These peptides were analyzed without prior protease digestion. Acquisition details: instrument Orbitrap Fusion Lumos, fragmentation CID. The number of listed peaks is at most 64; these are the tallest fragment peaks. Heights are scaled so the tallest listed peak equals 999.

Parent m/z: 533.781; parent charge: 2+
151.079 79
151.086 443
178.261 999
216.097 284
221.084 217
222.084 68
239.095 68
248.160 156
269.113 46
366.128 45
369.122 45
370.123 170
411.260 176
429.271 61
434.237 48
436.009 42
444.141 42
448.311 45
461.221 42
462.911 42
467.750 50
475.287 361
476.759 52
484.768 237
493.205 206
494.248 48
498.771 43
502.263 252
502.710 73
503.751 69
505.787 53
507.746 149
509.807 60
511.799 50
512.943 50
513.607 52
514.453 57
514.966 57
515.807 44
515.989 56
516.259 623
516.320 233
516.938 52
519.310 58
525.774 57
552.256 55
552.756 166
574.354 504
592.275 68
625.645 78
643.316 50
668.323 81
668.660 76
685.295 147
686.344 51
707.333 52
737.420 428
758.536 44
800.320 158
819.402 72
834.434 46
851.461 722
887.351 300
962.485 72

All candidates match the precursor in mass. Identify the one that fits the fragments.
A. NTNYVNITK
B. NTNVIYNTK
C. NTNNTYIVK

The answer is A.

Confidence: confident
Fragment annotation: 216.097 -> b2, 248.160 -> y2, 467.750 -> y8-18^2, 475.287 -> y4, 476.759 -> y8^2, 493.205 -> b4, 574.354 -> y5, 592.275 -> b5, 737.420 -> y6, 819.402 -> b7, 834.434 -> y7-17, 851.461 -> y7